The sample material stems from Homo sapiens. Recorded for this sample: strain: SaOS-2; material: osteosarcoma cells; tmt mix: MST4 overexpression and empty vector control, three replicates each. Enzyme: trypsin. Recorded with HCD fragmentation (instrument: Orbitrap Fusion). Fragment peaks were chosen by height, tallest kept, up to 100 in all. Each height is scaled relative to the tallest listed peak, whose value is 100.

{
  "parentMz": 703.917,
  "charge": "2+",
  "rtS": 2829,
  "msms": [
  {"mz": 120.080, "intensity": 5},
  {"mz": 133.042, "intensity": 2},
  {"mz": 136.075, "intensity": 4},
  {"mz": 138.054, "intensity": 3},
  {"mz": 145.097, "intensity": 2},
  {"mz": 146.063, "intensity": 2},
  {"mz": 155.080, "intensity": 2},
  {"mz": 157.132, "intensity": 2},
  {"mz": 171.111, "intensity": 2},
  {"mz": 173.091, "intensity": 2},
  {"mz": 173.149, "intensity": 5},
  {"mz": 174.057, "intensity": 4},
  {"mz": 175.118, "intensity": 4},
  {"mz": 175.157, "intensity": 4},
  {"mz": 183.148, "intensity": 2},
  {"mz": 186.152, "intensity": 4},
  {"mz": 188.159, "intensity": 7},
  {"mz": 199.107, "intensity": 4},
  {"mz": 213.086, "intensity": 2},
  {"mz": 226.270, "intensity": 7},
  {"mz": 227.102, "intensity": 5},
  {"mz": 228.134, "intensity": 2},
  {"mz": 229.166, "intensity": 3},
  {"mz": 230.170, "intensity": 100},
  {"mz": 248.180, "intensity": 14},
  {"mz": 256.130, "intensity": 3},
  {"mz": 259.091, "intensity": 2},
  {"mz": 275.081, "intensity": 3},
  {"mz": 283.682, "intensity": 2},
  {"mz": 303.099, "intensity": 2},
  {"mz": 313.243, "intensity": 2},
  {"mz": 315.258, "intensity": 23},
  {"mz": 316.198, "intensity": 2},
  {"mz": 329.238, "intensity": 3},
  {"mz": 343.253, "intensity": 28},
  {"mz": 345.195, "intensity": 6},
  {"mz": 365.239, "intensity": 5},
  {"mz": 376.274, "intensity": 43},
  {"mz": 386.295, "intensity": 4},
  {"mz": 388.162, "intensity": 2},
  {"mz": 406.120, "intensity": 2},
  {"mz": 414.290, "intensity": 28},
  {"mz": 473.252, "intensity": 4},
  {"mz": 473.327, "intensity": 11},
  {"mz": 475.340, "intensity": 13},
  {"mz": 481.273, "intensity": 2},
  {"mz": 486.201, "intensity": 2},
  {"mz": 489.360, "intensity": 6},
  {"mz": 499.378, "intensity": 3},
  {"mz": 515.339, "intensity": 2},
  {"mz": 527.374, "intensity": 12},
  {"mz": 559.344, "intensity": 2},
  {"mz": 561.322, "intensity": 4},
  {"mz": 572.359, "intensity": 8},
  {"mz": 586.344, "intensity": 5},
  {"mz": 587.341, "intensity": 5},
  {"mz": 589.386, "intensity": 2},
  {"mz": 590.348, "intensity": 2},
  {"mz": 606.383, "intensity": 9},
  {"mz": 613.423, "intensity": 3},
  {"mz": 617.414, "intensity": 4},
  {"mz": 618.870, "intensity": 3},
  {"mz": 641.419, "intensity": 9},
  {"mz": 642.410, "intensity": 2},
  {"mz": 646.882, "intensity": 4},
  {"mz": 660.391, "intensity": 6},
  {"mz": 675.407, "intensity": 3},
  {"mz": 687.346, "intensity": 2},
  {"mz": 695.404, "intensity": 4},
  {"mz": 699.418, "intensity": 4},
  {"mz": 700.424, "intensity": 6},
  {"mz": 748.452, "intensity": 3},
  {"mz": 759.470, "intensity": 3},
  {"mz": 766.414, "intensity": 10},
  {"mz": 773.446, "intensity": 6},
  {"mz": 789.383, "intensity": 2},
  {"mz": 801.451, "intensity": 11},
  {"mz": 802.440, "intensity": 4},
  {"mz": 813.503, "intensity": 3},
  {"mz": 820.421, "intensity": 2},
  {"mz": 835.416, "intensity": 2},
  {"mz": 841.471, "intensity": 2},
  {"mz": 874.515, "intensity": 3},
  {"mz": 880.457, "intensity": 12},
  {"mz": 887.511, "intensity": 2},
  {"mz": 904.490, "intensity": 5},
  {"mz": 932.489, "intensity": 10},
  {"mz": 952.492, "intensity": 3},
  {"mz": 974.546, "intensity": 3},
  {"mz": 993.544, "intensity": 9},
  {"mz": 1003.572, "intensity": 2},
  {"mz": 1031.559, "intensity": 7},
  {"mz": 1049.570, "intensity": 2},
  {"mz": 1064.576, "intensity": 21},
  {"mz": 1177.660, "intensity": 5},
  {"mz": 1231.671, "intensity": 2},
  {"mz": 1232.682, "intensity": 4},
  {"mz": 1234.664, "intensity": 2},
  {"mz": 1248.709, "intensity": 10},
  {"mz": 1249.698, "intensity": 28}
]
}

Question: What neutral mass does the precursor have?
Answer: The expression (m/z − 1.00728) × 2 evaluates to 1405.819 Da.

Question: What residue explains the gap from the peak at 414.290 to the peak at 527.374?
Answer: Gap of 113.084 observed, consistent with residue mass 113.084 for leucine or isoleucine (L/I).

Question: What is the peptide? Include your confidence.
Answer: [TMT6plex]-IALNC[Carbamidomethyl]MVK[TMT6plex] (99%)

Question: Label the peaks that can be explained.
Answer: 376.274 (y1); 475.340 (y2); 606.383 (y3); 766.414 (y4); 880.457 (y5); 993.544 (y6); 1064.576 (y7); 343.253 (b1); 414.290 (b2); 527.374 (b3); 641.419 (b4); 801.451 (b5); 932.489 (b6); 1031.559 (b7); 315.258 (a1); 386.295 (a2); 499.378 (a3); 613.423 (a4); 904.490 (a6); 695.404 (precursor-NH3(2+)); 388.162 (internal LNC[Carbamidomethyl]); 406.120 (internal NC[Carbamidomethyl]M); 133.042 (imm. C(cam)); 230.170 (cleaved tag)

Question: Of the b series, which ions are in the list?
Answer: b1, b2, b3, b4, b5, b6 and b7.

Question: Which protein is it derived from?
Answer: Integrator complex subunit 7 (INTS7, Q9NVH2), residues 411 to 418.

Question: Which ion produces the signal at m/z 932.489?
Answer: Assignment for m/z 932.489: b6, i.e. the first 6 residues (IALNCM), charge 1+.